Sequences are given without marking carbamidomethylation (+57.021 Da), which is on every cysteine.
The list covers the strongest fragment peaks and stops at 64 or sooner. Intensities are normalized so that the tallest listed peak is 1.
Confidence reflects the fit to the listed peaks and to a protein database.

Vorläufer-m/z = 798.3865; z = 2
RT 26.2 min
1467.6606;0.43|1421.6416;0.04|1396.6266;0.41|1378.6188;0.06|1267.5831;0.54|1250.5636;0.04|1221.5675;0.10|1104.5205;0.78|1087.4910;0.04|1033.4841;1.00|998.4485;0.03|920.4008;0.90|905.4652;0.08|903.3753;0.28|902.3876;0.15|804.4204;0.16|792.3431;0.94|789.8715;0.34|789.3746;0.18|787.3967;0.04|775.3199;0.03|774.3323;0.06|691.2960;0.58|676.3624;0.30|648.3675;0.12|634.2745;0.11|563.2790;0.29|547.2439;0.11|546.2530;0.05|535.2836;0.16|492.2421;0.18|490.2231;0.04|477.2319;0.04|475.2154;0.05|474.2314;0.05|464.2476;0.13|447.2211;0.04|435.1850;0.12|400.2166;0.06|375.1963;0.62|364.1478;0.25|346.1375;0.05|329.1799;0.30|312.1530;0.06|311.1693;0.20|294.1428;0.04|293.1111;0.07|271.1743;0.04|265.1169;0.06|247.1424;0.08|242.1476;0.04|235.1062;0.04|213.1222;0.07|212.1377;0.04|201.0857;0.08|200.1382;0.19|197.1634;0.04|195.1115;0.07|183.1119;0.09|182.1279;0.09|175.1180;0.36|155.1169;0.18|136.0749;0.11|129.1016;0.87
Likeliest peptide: KAEYALQTGSGDAER
How sure: confident, 99%
Modifications: none
Theoretical neutral mass: 1594.7587 Da
Precursor mass error: -0.2 ppm
Matched intensity: 89%
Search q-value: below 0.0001
Protein's organism: Sparus aurata
Precursor neutral mass: 1594.758 Da
Residues whose order the peaks leave open: A13-E14
Assigned peaks: 136.0749 [imm Y], 175.1180 [y1], 182.1279 [b2-H2O], 183.1119 [b2-NH3], 200.1382 [b2], 201.0857 [AE internal], 235.1062 [YA internal], 242.1476 [LQ internal], 265.1169 [EY-CO internal], 293.1111 [EY internal], 311.1693 [b3-H2O], 312.1530 [b3-NH3], 329.1799 [b3], 346.1375 [AEY-H2O internal], 364.1478 [AEY internal], 375.1963 [y3], 400.2166 [LQTG internal], 435.1850 [AEYA internal], 464.2476 [a4], 474.2314 [b4-H2O], 475.2154 [b4-NH3], 477.2319 [EYAL internal], 490.2231 [y4], 492.2421 [b4], 535.2836 [a5], 546.2530 [b5-NH3], 547.2439 [y5], 563.2790 [b5], 634.2745 [y6], 648.3675 [a6], 676.3624 [b6], 691.2960 [y7], 774.3323 [y8-H2O], 775.3199 [y8-NH3], 787.3967 [b7-NH3], 789.3746 [parent-H2O^2+], 789.8715 [parent-NH3^2+], 792.3431 [y8], 804.4204 [b7], 902.3876 [y9-H2O], 903.3753 [y9-NH3], 905.4652 [b8], 920.4008 [y9], 1033.4841 [y10], 1087.4910 [y11-NH3], 1104.5205 [y11], 1221.5675 [b12], 1250.5636 [y12-NH3], 1267.5831 [y12], 1378.6188 [y13-H2O], 1396.6266 [y13], 1421.6416 [b14], 1467.6606 [y14]

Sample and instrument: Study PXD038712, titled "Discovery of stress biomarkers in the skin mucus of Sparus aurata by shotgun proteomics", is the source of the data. Sample origin: Sparus aurata. Recorded for this sample: material: skin mucus; treatment: hypoxia. Digestion protease: trypsin. Spectra were acquired on Q Exactive.